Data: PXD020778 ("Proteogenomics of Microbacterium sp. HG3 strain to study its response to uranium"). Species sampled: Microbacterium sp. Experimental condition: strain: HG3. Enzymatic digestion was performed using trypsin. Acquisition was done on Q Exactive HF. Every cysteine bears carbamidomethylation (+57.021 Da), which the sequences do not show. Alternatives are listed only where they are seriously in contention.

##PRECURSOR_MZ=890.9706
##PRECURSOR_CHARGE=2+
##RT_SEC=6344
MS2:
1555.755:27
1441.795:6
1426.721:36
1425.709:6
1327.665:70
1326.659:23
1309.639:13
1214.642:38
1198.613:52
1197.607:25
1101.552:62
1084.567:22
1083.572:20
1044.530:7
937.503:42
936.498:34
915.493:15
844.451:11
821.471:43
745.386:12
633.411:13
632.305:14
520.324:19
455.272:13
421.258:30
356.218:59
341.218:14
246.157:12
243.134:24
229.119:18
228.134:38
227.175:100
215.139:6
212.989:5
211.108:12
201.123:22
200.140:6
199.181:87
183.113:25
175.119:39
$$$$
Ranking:
- ILEVENFDGMIVFVR - 99%
Mods: none; Chemical formula: C82H129N19O23S; Theoretical neutral mass: 1779.9229 Da; Mass error: +2.1 ppm; Backbone bonds with an ion: 11 of 14; Observed mass: 1779.927 Da
Annotated peaks:
y1: 175.119
a2: 199.181
int(EV-CO): 201.123
int(EV-H2O): 211.108
int(LE-CO): 215.139
b2: 227.175
int(EV): 229.119
int(LE): 243.134
b3: 356.218
y3: 421.258
y4: 520.324
y5: 633.411
y7: 821.471
y8: 936.498
y9: 1083.572
y9 iso1: 1084.567
y10: 1197.607
y11: 1326.659
y12: 1425.709